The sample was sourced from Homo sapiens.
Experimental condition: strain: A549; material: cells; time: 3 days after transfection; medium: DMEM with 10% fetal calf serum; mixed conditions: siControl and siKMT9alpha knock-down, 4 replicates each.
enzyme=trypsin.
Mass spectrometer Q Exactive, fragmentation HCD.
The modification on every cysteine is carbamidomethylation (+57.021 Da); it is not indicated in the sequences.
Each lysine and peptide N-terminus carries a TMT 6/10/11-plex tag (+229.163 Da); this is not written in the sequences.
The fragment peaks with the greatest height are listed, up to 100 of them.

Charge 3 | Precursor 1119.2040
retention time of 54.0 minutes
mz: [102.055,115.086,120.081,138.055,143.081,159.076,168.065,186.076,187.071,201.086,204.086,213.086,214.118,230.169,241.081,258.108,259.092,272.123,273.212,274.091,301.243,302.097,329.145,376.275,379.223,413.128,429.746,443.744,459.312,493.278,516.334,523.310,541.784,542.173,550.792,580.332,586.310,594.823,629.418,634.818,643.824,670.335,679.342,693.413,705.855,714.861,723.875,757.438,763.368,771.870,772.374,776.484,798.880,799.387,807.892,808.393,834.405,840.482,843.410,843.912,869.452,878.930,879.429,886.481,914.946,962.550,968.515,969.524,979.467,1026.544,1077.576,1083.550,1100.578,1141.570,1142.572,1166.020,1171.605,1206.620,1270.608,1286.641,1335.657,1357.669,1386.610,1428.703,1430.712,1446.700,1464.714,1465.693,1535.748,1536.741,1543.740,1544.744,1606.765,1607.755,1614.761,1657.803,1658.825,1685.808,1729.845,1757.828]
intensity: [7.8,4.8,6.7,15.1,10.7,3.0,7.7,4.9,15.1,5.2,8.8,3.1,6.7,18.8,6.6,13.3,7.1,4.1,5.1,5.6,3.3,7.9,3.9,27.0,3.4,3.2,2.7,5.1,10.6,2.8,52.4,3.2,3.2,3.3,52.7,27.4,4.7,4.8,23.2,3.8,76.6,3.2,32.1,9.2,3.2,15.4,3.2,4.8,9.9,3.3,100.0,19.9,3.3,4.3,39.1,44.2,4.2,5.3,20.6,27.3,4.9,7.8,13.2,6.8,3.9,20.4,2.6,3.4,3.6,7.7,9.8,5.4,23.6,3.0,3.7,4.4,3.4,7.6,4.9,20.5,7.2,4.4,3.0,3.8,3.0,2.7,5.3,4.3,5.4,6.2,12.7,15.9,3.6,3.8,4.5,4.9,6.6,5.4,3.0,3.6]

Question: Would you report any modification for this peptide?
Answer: Yes, it carries oxidation on M26.

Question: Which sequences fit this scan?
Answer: LREEEVDADAADAAAAEEEDGEFLGM[Oxidation]K (almost certain)

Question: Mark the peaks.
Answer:
772.37 → b12++
643.82 → b9++
550.79 → b7++
516.33 → y3-CH4SO
808.39 → b13++ iso1
807.89 → b13++
679.34 → b10++
580.33 → y3
843.91 → b14++ iso1
376.28 → y1
1100.58 → b7
629.42 → y4-CH4SO
843.41 → b14++
1286.64 → b9
962.55 → y7-CH4SO
776.48 → y5-CH4SO
230.17 → cleaved tag
1544.74 → b12 iso1
714.86 → b11++
187.07 → int(DA)
258.11 → int(ADA)
879.43 → b15++ iso1
1543.74 → b12
143.08 → int(AA)
459.31 → y2-CH4SO
763.37 → b12-H2O++
1077.58 → y8-CH4SO
693.41 → y4
302.10 → int(DAD)
878.93 → b15++
102.06 → E immonium
1026.54 → y7
1206.62 → y9-CH4SO
1335.66 → y10-CH4SO
259.09 → int(EE)
886.48 → b5
214.12 → int(AAA)
120.08 → F immonium
241.08 → int(EE-H2O)
1536.74 → y12-CH4SO iso1
1083.55 → b7-NH3
1535.75 → y12-CH4SO
1685.81 → b14
840.48 → y5
201.09 → int(AE)
443.74 → b5++
1270.61 → y9
869.45 → b5-NH3
115.09 → int(AA-CO)
757.44 → b4
586.31 → b8++
1357.67 → b10
799.39 → b13-NH3++
834.41 → b14-H2O++
272.12 → int(AAE)
329.15 → int(ADAA)
634.82 → b9-H2O++
1428.70 → b11
1142.57 → y8 iso1
969.52 → y6
379.22 → b4++
1171.61 → b8
798.88 → b13-H2O++
523.31 → y2
541.78 → b7-H2O++
670.34 → b10-H2O++
705.86 → b11-H2O++
159.08 → int(DA-CO)
1141.57 → y8
493.28 → b6++
968.52 → b6-NH3

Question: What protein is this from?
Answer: Protein YIPF3 (YIPF3, Q9GZM5), residues 57 to 83.

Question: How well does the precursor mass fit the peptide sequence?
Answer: Computed m/z 1119.2011, giving +2.6 ppm error.

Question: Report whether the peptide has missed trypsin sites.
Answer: Yes: after R2 (1 in all).